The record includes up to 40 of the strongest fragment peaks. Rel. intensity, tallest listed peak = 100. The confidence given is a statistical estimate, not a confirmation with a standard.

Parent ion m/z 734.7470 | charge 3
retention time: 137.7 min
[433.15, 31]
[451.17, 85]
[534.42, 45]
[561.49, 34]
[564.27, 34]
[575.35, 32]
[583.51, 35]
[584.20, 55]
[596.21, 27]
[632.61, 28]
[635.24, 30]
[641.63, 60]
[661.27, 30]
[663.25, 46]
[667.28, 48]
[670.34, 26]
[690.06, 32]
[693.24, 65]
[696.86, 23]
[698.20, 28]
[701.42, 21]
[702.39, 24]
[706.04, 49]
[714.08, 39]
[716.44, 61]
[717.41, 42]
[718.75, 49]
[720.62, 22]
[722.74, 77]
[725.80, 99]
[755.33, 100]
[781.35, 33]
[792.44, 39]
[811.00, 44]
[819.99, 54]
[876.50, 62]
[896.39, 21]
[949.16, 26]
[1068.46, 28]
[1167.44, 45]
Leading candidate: (+304.21)-VFSTAADGQTQVEIK(+304.21) (90%)
Mods: a TMTpro tag on the N-terminus and a TMTpro tag on K15; Calculated mass: 2201.2189 Da; Backbone bonds with an ion: 7 of 14; Species: Mus musculus; Residues the ladder does not order: V1-A6, D7-G8, Q9-T10
Peak annotations:
  433.15 y1-H2O
  451.17 y1
  564.27 y2
  575.35 y7++
  632.61 b10-H2O++
  641.63 b10++
  661.27 y9++
  693.24 y3
  696.86 y10++ or b11-H2O++
  706.04 b11++
  755.33 b12++
  792.44 y4
  811.00 b13-H2O++
  819.99 b13++
  876.50 b14++

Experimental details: The sample originates from Mus musculus. The sample: strain: E14 embryonic stem cells, DPY30-mAID; material: cells; extract: immunoprecipitate; mixed conditions: vehicle (DMSO) 0 h and auxin 8 h; anti-RNA polymerase II and IgG control pull-downs. Digestion of the proteins employed trypsin. Fragmentation was carried out by CID, with Orbitrap Fusion Lumos as the instrument. Fragment masses are of low resolution, good to about 0.5 m/z.